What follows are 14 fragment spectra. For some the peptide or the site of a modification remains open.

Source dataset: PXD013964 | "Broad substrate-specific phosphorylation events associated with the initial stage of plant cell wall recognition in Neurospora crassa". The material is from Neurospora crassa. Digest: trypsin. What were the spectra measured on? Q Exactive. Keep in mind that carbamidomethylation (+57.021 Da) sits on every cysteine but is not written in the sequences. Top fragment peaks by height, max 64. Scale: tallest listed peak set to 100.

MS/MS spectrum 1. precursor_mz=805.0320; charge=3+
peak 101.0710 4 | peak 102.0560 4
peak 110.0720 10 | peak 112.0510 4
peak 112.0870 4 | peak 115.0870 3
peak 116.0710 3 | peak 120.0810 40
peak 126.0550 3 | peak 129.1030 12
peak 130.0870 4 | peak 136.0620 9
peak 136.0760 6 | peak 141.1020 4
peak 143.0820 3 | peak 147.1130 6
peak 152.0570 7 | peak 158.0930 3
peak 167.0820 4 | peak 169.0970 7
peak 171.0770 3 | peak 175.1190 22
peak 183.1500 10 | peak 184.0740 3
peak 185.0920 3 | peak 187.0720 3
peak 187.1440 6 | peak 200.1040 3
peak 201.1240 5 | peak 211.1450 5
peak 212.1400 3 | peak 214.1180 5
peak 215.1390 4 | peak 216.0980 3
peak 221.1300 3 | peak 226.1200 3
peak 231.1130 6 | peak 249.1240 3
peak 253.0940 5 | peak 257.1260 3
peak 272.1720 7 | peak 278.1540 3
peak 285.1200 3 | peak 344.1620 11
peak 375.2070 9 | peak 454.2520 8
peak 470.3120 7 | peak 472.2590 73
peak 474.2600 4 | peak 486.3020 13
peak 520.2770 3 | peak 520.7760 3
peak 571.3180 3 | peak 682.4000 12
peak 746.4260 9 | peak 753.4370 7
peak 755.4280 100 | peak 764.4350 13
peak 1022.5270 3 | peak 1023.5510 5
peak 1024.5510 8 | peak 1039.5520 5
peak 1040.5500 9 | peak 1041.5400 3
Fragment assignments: 147.11 [y1 +K], 278.15 [y2 +M], 375.21 [y3 +P], 472.26 [y4 +P], 682.40 [y6 +PI], 753.44 [y7 +A], 214.12 [b2 +VN], 129.10 [y1-H2O], 130.09 [y1-NH3], 454.25 [y4-H2O], 102.06 [imm. E], 120.08 [imm. F]
Proposed peptides:
#1 VNCEDNTSLGEFT(+79.97)LAPIPPMK (likely, 70%)
#2 VNCEDNTS(+79.97)LGEFTLAPIPPMK (long shot, 15%)

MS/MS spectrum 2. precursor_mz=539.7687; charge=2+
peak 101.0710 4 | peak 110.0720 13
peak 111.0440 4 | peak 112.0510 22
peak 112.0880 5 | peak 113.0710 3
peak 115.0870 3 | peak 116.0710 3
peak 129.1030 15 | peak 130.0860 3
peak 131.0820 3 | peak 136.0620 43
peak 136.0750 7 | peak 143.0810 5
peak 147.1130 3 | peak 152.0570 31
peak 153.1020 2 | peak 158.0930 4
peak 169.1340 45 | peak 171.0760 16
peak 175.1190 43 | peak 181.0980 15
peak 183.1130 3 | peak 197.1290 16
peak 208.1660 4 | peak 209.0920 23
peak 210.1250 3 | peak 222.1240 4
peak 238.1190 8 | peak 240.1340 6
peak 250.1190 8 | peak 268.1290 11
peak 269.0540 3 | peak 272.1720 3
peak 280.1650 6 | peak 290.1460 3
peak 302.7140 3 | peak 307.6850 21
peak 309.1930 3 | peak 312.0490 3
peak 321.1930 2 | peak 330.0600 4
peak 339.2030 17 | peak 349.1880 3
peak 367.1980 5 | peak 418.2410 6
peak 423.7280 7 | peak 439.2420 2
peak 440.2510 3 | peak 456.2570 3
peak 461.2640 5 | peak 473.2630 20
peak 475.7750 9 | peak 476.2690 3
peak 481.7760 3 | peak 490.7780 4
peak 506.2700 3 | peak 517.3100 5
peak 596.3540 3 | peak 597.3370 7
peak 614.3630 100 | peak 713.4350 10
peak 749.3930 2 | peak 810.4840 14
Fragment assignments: 175.12 [y1 +R], 290.15 [y2 +D], 418.24 [y3 +K], 517.31 [y4 +V], 614.36 [y5 +P], 307.69 [y5^2], 713.44 [y6 +V], 810.48 [y7 +P], 269.05 [b2 +ST(+79.97)], 158.09 [y1-NH3], 596.35 [y5-H2O], 597.34 [y5-NH3], 171.08 [b2-H3PO4], 268.13 [b3-H3PO4], 367.20 [b4-H3PO4], 490.78 [p-H3PO4^2], 440.25 [int. PVKD], 112.09 [imm. R-NH3]
Proposed peptides:
#1 ST(+79.97)PVPVKDR (likely, 75%)
#2 S(+79.97)TPVPVKDR (long shot, 25%)

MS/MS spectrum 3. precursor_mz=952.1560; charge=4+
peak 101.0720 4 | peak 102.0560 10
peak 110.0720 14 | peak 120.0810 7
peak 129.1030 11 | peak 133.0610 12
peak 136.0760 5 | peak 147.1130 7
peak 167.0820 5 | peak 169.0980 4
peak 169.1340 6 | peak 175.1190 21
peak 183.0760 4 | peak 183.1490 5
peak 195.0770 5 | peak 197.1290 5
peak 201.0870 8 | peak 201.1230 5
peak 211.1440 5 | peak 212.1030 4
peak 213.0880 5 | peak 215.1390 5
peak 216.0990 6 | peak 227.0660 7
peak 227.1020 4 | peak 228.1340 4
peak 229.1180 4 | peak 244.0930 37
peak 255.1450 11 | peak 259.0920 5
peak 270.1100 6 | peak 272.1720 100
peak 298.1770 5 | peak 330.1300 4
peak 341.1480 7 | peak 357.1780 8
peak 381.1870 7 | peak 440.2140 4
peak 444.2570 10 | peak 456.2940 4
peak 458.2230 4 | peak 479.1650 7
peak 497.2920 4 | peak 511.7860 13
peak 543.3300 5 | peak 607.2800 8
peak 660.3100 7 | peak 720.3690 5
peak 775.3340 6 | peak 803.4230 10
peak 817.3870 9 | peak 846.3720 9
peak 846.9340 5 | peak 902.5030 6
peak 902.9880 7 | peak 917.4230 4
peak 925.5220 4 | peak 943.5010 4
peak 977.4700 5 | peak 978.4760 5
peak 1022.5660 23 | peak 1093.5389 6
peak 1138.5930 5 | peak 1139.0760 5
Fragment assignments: 175.12 [y1 +R], 272.17 [y2 +P], 660.31 [y5 +SWD], 775.33 [y6 +D], 846.37 [y7 +A], 917.42 [y8 +A], 244.09 [b2 +DQ], 357.18 [b3 +L], 458.22 [b4 +T], 255.15 [y2-NH3], 227.07 [b2-NH3], 440.21 [b4-H2O], 216.10 [a2], 183.08 [int. EA-H2O], 197.13 [int. LT-H2O], 201.09 [int. EA], 213.09 [int. DP], 215.14 [int. LT], 227.10 [int. PE], 228.13 [int. NL], 101.07 [imm. Q], 102.06 [imm. E], 110.07 [imm. H]
Proposed peptides:
#1 DQLTET(+79.97)NLEQVADDSHPPETETAASEAADSWDPR (long shot, 25%)
#2 DQLTETNLEQVADDS(+79.97)HPPETETAASEAADSWDPR (long shot, 25%)
#3 DQLTETNLEQVADDSHPPETETAAS(+79.97)EAADSWDPR (long shot, 15%)
#4 DQLTETNLEQVADDSHPPETET(+79.97)AASEAADSWDPR (long shot, 10%)

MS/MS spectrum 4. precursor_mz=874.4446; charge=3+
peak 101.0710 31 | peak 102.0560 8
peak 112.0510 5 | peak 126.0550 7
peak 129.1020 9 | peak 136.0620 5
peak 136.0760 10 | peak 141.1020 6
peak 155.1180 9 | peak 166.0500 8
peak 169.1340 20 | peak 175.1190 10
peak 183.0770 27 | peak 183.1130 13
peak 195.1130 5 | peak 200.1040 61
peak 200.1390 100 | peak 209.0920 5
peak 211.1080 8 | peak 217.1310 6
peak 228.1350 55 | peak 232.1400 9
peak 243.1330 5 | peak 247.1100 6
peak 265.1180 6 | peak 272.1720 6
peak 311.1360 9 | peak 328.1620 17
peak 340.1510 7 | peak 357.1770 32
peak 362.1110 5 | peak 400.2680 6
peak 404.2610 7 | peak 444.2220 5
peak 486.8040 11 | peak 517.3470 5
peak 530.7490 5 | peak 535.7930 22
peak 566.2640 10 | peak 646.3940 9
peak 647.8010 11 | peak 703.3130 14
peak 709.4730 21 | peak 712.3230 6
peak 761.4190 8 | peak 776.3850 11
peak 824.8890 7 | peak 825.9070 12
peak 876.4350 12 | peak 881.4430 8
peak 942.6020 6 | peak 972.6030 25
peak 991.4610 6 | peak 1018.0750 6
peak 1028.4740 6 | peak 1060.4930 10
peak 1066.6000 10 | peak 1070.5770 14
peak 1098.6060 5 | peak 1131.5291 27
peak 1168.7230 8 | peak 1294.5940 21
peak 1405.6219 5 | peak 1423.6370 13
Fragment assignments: 400.27 [y3 +RPK], 709.47 [y6 +PVI], 1070.58 [y9 +PPS(+79.97)], 535.79 [y9^2], 200.10 [b2 +AQ], 328.16 [b3 +Q], 129.10 [y1-H2O], 972.60 [y9-H3PO4], 486.80 [y9-H3PO4^2], 1168.72 [y11-H3PO4], 1098.61 [y21-H3PO4^2], 183.08 [b2-NH3], 311.14 [b3-NH3], 362.11 [int. PPS(+79.97)], 101.07 [imm. Q]
Proposed peptides:
#1 AQQPPPSSSQTVM(+15.99)PVPPS(+79.97)PVIRPK (very likely, 90%)
Formula: C112H186N31O37PS
Residues whose order the peaks leave open: A1-Q2, P4-V15, P16-S18, P19-I21, R22-K24

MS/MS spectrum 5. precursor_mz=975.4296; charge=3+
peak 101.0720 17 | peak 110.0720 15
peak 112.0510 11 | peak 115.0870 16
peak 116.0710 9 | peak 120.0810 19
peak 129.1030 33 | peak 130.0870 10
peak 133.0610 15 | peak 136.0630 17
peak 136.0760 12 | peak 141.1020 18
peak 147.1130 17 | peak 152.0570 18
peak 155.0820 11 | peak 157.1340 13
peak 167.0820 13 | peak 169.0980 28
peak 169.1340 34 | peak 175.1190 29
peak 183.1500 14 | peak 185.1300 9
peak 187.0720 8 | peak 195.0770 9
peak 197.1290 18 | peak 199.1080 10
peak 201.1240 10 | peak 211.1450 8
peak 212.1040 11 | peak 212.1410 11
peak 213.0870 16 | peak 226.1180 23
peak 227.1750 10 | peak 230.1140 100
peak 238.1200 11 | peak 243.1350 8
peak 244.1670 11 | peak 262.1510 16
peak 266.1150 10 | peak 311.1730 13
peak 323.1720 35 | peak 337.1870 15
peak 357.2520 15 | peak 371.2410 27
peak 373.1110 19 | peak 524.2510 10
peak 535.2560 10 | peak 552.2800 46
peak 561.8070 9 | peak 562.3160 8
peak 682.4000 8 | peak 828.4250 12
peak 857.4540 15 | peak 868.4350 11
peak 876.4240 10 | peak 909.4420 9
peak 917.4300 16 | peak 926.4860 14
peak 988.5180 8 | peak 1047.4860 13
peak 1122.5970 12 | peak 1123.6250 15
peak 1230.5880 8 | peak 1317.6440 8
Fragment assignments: 147.11 [y1 +K], 357.25 [y3 +PI], 988.52 [y8], 1317.64 [y11 +NNT], 185.13 [b2 +AL], 909.44 [b9], 129.10 [y1-H2O], 130.09 [y1-NH3], 157.13 [a2], 101.07 [imm. Q], 110.07 [imm. H]
Proposed peptides:
#1 ALGTTHEQAS(+79.97)S(+79.97)PAPVNNTWNTETPIK (toss-up, 50%)

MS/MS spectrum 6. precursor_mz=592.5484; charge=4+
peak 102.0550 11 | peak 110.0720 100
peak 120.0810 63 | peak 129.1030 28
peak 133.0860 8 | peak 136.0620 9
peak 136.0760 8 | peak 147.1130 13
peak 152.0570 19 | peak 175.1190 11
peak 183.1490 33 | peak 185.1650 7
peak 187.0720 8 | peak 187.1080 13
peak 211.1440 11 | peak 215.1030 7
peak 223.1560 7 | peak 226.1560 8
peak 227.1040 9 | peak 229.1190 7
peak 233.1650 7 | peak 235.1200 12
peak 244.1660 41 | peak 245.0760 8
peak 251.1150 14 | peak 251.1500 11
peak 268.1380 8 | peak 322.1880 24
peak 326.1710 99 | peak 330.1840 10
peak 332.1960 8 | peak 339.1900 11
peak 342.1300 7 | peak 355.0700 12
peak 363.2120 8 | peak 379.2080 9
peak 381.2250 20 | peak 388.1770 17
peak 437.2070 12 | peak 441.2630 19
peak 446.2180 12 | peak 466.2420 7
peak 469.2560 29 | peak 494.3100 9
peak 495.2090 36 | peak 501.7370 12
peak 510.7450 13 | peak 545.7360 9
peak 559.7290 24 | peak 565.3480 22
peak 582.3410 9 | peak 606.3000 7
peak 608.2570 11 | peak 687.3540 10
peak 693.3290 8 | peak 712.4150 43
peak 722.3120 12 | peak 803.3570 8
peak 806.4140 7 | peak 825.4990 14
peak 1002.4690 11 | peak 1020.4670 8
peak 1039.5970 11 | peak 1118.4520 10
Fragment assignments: 147.11 [y1 +K], 244.17 [y2 +P], 381.23 [y3 +H], 494.31 [y4 +L], 565.35 [y5 +A], 712.42 [y6 +F], 825.50 [y7 +L], 1039.60 [y9 +DV], 251.12 [b2 +(+42.01)-AH], 379.21 [b3 +K], 466.24 [b4 +S], 495.21 [b9^2], 1118.45 [b10 +E], 559.73 [b10^2], 608.26 [b11^2 +P], 722.31 [b13^2 +ID], 129.10 [y1-H2O], 226.16 [y2-H2O], 363.21 [y3-H2O], 268.14 [b5-H3PO4^2], 606.30 [b6-H3PO4], 446.22 [b9-H3PO4^2], 1020.47 [b10-H3PO4], 510.75 [b10-H3PO4^2], 183.15 [int. PI-CO], 187.07 [int. AD], 187.11 [int. DV-CO], 211.14 [int. PI], 215.10 [int. DV], 223.16 [int. LH-CO], 227.10 [int. EP], 229.12 [int. ID], 235.12 [int. HP], 245.08 [int. DE], 251.15 [int. LH], 322.19 [int. ALH], 326.17 [int. PID], 332.20 [int. LFA], 342.13 [int. DEP], 469.26 [int. FALH], 102.06 [imm. E], 110.07 [imm. H], 120.08 [imm. F]
Proposed peptides:
#1 (+42.01)-AHKSS(+79.97)AVADEPIDVLFALHPK (very likely, 90%)
#2 (+42.01)-AHKS(+79.97)SAVADEPIDVLFALHPK (long shot, 5%)
Formula: C104H164N27O34P
Residues whose order the peaks leave open: A1-H2, S5-D9

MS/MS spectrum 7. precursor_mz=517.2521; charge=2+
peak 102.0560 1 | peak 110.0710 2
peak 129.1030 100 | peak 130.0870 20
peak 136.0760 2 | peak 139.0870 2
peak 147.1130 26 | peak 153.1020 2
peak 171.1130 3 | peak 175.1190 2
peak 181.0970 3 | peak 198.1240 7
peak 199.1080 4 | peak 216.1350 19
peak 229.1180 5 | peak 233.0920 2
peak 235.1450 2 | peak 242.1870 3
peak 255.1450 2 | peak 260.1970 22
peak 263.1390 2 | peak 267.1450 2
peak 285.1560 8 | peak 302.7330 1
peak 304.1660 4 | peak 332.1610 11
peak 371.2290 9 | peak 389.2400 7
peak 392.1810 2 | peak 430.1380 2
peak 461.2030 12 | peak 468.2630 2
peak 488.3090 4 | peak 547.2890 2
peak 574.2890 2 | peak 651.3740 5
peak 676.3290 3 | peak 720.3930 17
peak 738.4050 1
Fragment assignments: 147.11 [y1 +K], 260.20 [y2 +L], 389.24 [y3 +E], 488.31 [y4 +V], 651.37 [y5 +Y], 216.14 [b2 +SK], 129.10 [y1-H2O], 130.09 [y1-NH3], 242.19 [y2-H2O], 371.23 [y3-H2O], 720.39 [y6-H3PO4], 198.12 [b2-H2O], 199.11 [b2-NH3], 285.16 [b3-H3PO4], 547.29 [b5-H3PO4], 676.33 [b6-H3PO4], 468.26 [p-H3PO4^2], 229.12 [int. VE], 235.15 [int. YV-CO], 263.14 [int. YV], 392.18 [int. YVE], 430.14 [int. S(+79.97)YV], 102.06 [imm. E], 136.08 [imm. Y]
Proposed peptides:
#1 SKS(+79.97)YVELK (likely, 80%)
#2 S(+79.97)KSYVELK (long shot, 20%)

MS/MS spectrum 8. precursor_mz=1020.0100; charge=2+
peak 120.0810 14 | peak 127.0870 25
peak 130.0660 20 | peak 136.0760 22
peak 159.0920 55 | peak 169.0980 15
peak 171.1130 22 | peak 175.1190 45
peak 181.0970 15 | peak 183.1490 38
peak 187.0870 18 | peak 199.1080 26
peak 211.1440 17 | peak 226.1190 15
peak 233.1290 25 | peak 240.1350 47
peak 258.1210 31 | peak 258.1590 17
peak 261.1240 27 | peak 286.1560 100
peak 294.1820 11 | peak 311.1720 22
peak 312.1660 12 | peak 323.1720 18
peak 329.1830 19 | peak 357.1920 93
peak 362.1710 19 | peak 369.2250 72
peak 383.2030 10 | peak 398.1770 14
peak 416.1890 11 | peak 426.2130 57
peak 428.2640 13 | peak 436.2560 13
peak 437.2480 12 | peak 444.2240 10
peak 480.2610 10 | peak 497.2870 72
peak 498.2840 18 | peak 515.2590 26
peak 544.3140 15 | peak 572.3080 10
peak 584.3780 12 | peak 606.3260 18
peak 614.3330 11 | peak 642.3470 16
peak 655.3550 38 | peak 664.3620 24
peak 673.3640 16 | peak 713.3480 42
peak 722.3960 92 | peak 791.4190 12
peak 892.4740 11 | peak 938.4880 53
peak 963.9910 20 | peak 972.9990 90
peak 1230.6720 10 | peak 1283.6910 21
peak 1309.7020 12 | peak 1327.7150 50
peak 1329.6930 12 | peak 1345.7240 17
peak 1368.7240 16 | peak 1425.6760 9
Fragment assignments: 175.12 [y1 +R], 497.29 [y5], 722.40 [y7 +PQ], 1425.68 [y13], 713.35 [y13^2], 286.16 [b2 +VW], 357.19 [b3 +A], 614.33 [b6 +VSA], 383.20 [y4-NH3], 480.26 [y5-NH3], 791.42 [y8-H3PO4], 892.47 [y9-H3PO4], 1230.67 [y12-H3PO4], 1327.72 [y13-H3PO4], 664.36 [y13-H3PO4^2], 258.16 [a2], 226.12 [int. GPA], 323.17 [int. PPQ], 329.18 [int. AVSA], 436.26 [int. PPQL], 444.22 [int. WAVS], 159.09 [imm. W]
Proposed peptides:
#1 VWAVSAPPQLTS(+79.97)PQPGPAR (very likely, 95%)
Formula: C89H140N25O28P
Residues whose order the peaks leave open: V1-W2, V4-A6, P7-S12, P13-Q14, P15-A18

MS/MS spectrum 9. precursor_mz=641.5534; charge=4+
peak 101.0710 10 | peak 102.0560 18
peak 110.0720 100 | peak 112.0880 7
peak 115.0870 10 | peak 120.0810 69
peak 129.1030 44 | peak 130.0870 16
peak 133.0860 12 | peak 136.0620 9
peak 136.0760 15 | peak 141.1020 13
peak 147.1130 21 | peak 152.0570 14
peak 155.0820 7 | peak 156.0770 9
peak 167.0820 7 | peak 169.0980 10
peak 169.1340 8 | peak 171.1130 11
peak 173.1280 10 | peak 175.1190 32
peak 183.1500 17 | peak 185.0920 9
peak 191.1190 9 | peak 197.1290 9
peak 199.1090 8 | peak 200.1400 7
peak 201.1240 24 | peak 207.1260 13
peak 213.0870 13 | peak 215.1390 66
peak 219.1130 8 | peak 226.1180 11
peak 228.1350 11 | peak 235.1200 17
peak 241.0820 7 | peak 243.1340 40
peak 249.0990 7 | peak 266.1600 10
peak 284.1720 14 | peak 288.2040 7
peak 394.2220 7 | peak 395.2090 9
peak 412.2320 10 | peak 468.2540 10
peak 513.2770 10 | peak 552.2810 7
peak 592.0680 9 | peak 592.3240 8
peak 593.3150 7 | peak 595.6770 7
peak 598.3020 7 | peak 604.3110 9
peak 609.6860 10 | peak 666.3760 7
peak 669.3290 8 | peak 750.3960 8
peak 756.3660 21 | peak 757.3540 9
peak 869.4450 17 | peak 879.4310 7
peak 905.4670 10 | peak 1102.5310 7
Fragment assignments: 147.11 [y1 +K], 284.17 [y2 +H], 412.23 [y3 +Q], 598.30 [y5 +AD], 669.33 [y6 +A], 756.37 [y7 +S], 869.45 [y8 +L], 552.28 [y10^2 +PH], 243.13 [b2 +IE], 129.10 [y1-H2O], 130.09 [y1-NH3], 266.16 [y2-H2O], 394.22 [y3-H2O], 395.21 [y3-NH3], 215.14 [a2], 468.25 [int. PVDR], 101.07 [imm. Q], 102.06 [imm. E], 110.07 [imm. H], 112.09 [imm. R-NH3]
Proposed peptides:
#1 IEETAS(+79.97)PVDRPANPHLSAADQHK (likely, 80%)
#2 IEET(+79.97)ASPVDRPANPHLSAADQHK (long shot, 10%)

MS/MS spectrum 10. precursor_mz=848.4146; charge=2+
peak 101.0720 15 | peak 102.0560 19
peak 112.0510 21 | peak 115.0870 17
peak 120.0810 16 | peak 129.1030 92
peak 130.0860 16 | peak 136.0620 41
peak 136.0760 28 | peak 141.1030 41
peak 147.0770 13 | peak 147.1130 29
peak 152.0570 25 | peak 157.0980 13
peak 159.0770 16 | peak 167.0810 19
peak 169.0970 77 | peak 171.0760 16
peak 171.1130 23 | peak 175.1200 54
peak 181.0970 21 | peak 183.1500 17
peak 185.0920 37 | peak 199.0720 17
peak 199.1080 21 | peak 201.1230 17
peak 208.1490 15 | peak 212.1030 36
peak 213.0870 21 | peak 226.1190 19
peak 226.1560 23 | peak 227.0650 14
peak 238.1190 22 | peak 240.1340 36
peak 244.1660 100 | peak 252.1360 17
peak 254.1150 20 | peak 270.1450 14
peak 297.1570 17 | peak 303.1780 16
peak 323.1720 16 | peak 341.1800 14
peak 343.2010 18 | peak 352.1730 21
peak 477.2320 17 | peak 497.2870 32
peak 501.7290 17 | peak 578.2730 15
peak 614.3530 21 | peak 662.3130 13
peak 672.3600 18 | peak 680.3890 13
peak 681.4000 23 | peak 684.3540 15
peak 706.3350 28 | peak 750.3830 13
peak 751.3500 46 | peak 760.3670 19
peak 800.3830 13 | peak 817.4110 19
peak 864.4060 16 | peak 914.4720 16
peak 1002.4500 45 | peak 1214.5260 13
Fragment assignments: 147.11 [y1 +K], 244.17 [y2 +P], 614.35 [y6], 129.10 [y1-H2O], 130.09 [y1-NH3], 226.16 [y2-H2O], 684.35 [y7-NH3], 212.10 [b3-H3PO4], 101.07 [a2]
Proposed peptides:
#1 GAT(+79.97)PTSSSILSPSSVPK (long shot, 30%)
#2 GATPT(+79.97)SSSILSPSSVPK (long shot, 15%)
#3 GATPTS(+79.97)SSILSPSSVPK (long shot, 10%)
#4 GATPTSSSILS(+79.97)PSSVPK (long shot, 10%)

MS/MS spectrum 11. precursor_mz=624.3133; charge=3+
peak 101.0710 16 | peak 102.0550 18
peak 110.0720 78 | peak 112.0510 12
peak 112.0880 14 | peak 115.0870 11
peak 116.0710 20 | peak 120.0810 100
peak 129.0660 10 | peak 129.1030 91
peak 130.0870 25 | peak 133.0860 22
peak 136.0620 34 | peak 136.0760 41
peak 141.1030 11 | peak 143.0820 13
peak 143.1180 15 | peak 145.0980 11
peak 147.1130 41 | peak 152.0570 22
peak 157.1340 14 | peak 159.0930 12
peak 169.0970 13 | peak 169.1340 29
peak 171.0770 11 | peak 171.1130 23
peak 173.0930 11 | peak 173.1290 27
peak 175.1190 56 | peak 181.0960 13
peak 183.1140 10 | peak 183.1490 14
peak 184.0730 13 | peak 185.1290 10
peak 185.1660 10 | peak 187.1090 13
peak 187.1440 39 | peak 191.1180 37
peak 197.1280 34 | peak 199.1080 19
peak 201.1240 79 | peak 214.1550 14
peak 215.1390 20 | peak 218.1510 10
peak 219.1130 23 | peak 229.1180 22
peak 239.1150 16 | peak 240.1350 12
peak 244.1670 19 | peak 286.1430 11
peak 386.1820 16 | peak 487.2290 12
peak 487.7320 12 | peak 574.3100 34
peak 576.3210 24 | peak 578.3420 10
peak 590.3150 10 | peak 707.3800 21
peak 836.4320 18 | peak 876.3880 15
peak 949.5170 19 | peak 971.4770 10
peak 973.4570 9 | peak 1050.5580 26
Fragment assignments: 147.11 [y1 +K], 836.43 [b8], 949.52 [b9 +I], 129.10 [y1-H2O], 130.09 [y1-NH3], 116.07 [y2-NH3^2], 101.07 [a1], 102.06 [imm. E], 110.07 [imm. H]
Proposed peptides:
#1 QEHGASIIIT(+79.97)EPAVPTK (long shot, 35%)
#2 THFISLTPPPSVSDEDK as its M+1 isotope (long shot, 15%)
#3 QEHGASIIITEPAVPT(+79.97)K (long shot, 10%)

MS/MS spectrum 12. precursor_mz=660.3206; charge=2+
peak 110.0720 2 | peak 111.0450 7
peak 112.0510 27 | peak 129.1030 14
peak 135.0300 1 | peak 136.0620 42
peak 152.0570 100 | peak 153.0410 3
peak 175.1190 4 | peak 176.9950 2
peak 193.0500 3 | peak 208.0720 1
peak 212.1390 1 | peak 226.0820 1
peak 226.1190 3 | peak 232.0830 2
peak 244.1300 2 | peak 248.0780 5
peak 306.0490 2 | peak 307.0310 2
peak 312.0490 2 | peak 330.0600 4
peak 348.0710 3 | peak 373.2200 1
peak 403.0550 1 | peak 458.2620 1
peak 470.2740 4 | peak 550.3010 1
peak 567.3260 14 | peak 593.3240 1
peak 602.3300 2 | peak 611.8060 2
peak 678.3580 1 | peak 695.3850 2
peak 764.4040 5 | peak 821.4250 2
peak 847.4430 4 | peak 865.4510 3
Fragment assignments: 175.12 [y1 +R], 373.22 [y3 +PT], 470.27 [y4 +P], 567.33 [y5 +P], 695.39 [y6 +Q], 458.26 [b4], 550.30 [y5-NH3], 678.36 [y6-NH3], 764.40 [y7-H3PO4], 865.45 [y8-H3PO4]
Proposed peptides:
#1 LDKTS(+79.97)QPPPTR (very likely, 90%)
Formula: C53H91N16O21P
Residues whose order the peaks leave open: L1-T4, P9-T10

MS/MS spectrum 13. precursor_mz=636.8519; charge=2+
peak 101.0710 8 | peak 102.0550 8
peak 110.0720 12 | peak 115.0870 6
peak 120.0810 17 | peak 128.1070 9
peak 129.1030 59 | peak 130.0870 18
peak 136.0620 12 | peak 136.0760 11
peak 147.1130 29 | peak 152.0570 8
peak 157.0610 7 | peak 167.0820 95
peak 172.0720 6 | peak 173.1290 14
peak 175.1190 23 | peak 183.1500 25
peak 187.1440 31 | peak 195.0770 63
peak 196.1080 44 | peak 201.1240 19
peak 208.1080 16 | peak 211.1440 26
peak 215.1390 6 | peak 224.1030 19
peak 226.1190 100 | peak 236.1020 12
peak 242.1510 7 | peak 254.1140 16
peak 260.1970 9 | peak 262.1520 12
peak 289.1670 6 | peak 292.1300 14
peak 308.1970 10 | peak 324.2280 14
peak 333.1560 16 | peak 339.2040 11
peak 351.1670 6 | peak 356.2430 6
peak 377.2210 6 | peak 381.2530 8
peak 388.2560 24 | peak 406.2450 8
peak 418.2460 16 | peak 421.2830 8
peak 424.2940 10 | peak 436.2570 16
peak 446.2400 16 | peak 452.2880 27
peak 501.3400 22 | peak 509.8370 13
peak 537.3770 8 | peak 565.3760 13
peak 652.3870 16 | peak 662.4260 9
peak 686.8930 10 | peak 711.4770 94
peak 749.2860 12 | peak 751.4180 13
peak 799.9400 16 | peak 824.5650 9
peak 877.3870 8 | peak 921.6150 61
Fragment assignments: 147.11 [y1 +K], 260.20 [y2 +L], 388.26 [y4 +GA], 501.34 [y5 +I], 711.48 [y7 +PI], 356.24 [y7^2], 824.57 [y8 +I], 921.62 [y9 +P], 509.84 [y10^2 +P], 129.10 [y1-H2O], 130.09 [y1-NH3], 157.06 [b2-H3PO4], 254.11 [b3-H3PO4], 351.17 [b4-H3PO4], 242.15 [int. IGA], 308.20 [int. PPI], 324.23 [int. IPI], 381.25 [int. PIIG], 421.28 [int. PIPI], 452.29 [int. PIIGA], 565.38 [int. PIIGAL]
Proposed peptides:
#1 SS(+79.97)PPIPIIGALK (likely, 80%)
#2 S(+79.97)SPPIPIIGALK (long shot, 15%)

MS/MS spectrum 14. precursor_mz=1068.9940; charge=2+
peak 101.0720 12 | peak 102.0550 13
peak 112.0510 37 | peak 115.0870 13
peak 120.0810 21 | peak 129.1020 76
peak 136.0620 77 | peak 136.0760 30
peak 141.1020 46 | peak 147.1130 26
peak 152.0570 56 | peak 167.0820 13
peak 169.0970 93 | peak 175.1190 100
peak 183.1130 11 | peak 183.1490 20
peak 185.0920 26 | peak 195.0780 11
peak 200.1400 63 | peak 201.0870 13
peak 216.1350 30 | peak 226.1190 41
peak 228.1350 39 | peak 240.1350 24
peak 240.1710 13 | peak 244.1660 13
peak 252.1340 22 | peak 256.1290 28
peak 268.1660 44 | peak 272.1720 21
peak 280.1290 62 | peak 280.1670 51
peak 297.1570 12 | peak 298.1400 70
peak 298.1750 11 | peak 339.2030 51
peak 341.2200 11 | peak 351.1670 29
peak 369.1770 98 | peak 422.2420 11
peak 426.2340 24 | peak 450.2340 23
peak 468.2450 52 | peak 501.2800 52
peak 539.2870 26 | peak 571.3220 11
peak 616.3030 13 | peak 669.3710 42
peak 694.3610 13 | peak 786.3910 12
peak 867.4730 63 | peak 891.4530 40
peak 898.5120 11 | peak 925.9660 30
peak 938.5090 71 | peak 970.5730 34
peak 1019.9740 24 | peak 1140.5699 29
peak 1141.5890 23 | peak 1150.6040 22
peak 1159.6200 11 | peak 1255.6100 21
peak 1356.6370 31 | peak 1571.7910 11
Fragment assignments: 175.12 [y1 +R], 501.28 [y5], 669.37 [y7 +PA], 867.47 [y9 +PT], 938.51 [y10 +A], 1140.57 [y12 +SD], 1356.64 [y14 +TD], 786.39 [y16^2 +SK], 891.45 [y18^2 +PL], 925.97 [y19-H3PO4^2], 468.25 [b5-H3PO4], 240.14 [int. APA], 280.17 [int. PLS-H2O], 298.18 [int. PLS]
Proposed peptides:
#1 TSS(+79.97)PLSKTDSDAPTPAPAASR (very likely, 90%)
#2 T(+79.97)SSPLSKTDSDAPTPAPAASR (long shot, 5%)
Formula: C85H142N25O37P
Residues whose order the peaks leave open: T1-S3, P4-L5, S6-K7, T8-D9, S10-D11, P13-T14, P15-A16, P17-S20